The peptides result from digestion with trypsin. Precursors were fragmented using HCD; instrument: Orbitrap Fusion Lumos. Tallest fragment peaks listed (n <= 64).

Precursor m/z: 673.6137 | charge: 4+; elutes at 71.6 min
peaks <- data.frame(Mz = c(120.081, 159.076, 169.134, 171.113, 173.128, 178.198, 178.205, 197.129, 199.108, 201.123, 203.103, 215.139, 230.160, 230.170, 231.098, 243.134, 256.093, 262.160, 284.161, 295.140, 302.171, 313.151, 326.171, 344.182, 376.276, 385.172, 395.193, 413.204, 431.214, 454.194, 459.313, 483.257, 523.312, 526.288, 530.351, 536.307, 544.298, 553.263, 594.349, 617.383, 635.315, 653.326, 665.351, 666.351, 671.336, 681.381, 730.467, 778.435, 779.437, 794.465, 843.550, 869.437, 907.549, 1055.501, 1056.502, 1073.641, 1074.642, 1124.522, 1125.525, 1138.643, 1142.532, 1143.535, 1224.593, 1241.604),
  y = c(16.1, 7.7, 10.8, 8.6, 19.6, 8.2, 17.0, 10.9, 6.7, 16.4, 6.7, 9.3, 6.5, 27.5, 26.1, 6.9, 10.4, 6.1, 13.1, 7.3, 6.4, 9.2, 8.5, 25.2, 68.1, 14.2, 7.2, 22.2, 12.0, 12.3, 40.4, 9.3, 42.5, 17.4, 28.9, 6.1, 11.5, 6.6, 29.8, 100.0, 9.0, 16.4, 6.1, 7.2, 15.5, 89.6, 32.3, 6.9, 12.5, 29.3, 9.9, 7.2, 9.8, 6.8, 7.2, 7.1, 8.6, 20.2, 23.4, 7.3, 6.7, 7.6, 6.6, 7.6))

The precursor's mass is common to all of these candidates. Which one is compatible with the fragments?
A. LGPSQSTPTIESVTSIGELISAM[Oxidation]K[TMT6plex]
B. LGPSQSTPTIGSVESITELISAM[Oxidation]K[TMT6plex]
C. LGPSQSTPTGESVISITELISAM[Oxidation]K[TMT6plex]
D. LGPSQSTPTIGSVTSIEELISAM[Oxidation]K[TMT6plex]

Candidate C, LGPSQSTPTGESVISITELISAM[Oxidation]K[TMT6plex]. b and y ions with a match: 11 for A, 11 for B, 14 for C and 11 for D.

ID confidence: 99%
Labelled peaks: 171.113 b2; 230.160 y2-CH4SO²⁺; 230.170 cleaved tag; 262.160 y2²⁺; 284.161 int(SIT-H2O); 295.140 int(PSQ-H2O); 302.171 int(SIT); 313.151 int(PSQ); 326.171 int(ITE-H2O); 344.182 int(ITE); 376.276 y1; 385.172 int(PTGE); 431.214 int(SITE); 459.313 y2-CH4SO; 483.257 b5; 523.312 y2; 530.351 y3-CH4SO; 553.263 b6-NH3; 594.349 y3; 617.383 y4-CH4SO; 653.326 b7-H2O; 671.336 b7; 681.381 y4; 730.467 y5-CH4SO; 794.465 y5; 843.550 y6-CH4SO; 869.437 b9; 907.549 y6; 1055.501 b11; 1056.502 b11 M+1; 1073.641 y8-CH4SO; 1074.642 y8-CH4SO M+1; 1124.522 b12-H2O; 1125.525 b12-H2O M+1; 1142.532 b12; 1143.535 b12 M+1; 1241.604 b13